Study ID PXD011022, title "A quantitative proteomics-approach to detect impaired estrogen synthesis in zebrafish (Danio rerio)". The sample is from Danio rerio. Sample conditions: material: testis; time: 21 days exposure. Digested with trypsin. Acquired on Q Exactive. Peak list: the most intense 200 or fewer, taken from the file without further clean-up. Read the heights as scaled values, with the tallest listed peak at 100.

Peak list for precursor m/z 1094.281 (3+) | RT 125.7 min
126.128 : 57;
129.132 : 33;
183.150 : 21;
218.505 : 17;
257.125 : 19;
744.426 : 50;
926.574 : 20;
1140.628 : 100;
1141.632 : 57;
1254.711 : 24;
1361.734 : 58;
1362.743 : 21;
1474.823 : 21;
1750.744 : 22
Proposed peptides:
  [+229.1629]-LWTGGPIADILQQALLPIVDQATC[+57.0215]TK[+229.1629]	60%
Explained peaks: 1361.734: y10, 1474.823: y11, 744.426: b5, 1140.628: b9, 257.125: QQ internal, 126.128: tag reporter, 129.132: tag reporter, 1141.632: b9 isotope, 1362.743: y10 isotope